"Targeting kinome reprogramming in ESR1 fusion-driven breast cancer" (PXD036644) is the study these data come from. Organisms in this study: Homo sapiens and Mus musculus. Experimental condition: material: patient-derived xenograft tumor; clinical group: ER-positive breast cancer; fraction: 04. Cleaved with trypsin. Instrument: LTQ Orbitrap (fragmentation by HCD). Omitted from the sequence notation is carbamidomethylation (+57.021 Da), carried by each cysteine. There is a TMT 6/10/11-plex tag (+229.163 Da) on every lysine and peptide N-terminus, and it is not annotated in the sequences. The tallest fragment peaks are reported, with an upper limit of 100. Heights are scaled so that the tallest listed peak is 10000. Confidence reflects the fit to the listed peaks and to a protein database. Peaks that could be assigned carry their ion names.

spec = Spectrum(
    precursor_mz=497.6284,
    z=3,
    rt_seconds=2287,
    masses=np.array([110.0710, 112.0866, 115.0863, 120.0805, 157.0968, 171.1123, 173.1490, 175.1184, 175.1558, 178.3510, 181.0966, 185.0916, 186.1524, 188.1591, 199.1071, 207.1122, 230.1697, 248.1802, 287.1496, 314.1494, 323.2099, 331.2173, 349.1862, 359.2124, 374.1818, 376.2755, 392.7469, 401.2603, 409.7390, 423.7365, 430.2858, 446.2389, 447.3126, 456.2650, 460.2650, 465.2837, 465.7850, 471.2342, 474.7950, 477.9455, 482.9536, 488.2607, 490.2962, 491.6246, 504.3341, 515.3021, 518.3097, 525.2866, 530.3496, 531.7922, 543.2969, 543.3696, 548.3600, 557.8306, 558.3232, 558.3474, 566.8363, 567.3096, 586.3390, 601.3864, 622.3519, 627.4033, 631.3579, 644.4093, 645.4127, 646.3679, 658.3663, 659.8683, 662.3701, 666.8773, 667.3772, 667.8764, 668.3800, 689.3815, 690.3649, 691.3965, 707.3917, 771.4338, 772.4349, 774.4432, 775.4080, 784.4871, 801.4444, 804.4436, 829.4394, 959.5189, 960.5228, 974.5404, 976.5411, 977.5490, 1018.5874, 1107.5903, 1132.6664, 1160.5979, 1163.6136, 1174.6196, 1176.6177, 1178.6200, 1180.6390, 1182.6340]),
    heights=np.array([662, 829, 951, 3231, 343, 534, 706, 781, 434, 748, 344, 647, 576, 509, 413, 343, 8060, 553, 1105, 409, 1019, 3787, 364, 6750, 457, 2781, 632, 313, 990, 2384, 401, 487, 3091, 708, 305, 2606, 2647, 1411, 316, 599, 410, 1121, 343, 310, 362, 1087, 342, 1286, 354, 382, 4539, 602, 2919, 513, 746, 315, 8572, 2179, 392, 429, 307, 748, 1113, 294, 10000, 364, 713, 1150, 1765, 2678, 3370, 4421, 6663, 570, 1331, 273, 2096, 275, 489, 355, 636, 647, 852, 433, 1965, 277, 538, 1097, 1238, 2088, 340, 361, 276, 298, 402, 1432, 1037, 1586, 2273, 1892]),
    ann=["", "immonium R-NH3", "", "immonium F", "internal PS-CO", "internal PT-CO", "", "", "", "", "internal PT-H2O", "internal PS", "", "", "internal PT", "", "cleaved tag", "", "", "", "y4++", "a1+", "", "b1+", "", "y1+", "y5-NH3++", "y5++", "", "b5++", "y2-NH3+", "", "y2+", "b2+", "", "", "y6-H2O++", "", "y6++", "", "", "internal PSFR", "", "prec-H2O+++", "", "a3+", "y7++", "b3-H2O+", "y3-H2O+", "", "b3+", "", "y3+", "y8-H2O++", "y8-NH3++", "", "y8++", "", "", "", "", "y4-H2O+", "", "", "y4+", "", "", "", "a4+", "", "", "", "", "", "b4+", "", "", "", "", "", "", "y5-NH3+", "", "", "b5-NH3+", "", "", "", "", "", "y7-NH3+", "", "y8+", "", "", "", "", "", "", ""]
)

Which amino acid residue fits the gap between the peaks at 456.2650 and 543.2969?
A residue mass of 87.0320, that of serine (S), matches the observed gap of 87.0319.

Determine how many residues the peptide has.
A total of 9 residues.

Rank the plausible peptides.
EPSFRPTAK (almost certain)

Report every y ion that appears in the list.
y1, y2, y3, y4, y5, y6, y7 and y8.